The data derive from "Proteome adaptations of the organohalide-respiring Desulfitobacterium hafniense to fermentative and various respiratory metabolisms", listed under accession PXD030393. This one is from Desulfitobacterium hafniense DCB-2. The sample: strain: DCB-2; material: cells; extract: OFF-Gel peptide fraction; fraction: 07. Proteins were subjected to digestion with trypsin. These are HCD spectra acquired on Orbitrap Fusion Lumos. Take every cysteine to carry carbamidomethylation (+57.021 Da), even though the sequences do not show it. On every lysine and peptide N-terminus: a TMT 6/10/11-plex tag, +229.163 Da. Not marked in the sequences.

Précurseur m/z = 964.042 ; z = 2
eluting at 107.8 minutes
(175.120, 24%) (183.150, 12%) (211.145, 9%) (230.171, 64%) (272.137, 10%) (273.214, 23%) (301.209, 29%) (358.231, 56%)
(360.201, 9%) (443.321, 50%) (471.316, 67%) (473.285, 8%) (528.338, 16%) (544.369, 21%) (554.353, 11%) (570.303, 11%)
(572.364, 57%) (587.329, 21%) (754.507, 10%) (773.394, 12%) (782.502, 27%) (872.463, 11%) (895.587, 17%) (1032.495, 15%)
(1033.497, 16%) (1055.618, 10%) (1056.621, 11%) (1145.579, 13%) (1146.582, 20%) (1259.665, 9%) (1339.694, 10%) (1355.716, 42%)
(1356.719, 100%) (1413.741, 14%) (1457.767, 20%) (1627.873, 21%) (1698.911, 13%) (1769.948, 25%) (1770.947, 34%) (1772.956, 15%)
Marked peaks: y_1 at 175.120, int. PI-CO at 183.150, int. PI at 211.145, whole tag at 230.171, y_2-NH3 at 272.137, a_1 at 273.214, b_1 at 301.209, b_2 at 358.231, y_3 at 360.201, a_3 at 443.321, b_3 at 471.316, y_4 at 473.285, a_4 at 544.369, b_4-H2O at 554.353, y_5-NH3 at 570.303, b_4 at 572.364, y_5 at 587.329, a_6 at 754.507, y_7 at 773.394, b_6 at 782.502, y_8 at 872.463, b_7 at 895.587, y_9 at 1032.495, y_9 isotope at 1033.497, b_8 at 1055.618, b_8 isotope at 1056.621, y_10 at 1145.579, y_12 at 1355.716
Candidate peptides:
1. AGLTPILCVGENLANR (confidence 99%)
Modifications: only the fixed ones | Chemical formula: C80[13C]4H144N23[15N]O25S | Matched intensity: 69% | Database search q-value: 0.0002 | Source protein: Triosephosphate isomerase (tpiA, B8FXW1) | Location: 121-136 | Stretches of unproven order: P5-I6, G10-E11, A14-N15